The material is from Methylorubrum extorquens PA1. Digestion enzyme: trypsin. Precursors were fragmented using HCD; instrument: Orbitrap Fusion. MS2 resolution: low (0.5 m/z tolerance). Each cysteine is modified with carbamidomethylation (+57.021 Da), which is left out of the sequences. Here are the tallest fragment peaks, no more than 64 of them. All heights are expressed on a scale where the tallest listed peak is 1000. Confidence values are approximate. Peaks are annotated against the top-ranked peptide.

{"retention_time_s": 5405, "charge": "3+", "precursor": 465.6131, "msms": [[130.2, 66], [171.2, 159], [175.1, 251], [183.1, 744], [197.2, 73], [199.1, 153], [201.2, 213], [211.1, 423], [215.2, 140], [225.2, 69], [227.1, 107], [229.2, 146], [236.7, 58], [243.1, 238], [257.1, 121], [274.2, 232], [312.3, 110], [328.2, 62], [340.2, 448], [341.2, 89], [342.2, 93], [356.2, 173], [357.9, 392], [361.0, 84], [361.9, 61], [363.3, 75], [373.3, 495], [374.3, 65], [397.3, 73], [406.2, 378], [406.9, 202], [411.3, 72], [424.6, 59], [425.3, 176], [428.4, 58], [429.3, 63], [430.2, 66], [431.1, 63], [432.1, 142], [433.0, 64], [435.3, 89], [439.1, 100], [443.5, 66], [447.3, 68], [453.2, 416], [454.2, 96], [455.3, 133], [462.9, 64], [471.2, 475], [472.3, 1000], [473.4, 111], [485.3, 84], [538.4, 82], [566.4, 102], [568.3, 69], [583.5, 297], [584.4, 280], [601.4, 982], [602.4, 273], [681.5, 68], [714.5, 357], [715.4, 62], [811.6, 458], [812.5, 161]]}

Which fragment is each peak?
175.1 [y(1)], 201.2 [a(2)], 211.1 [b(2)-H2O], 229.2 [b(2)], 274.2 [y(2)], 340.2 [b(3)-H2O], 357.9 [y(6)++], 373.3 [y(3)], 374.3 [y(3) isotope], 406.2 [y(7)++], 455.3 [y(4)-NH3], 462.9 [y(8)++], 471.2 [b(4)], 472.3 [y(4)], 473.4 [y(4) isotope], 566.4 [b(5)-H2O], 601.4 [y(5)], 602.4 [y(5) isotope], 681.5 [b(6)], 714.5 [y(6)], 715.4 [y(6) isotope], 811.6 [y(7)], 812.5 [y(7) isotope]

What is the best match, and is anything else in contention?
* EVEIIPLEVVVR (confident, 99%)

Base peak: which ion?
The m/z 472.3 peak is y(4), meaning the last 4 residues (VVVR), charge 1+.

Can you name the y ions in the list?
y1, y2, y3, y4, y5, y6, y7 and y8.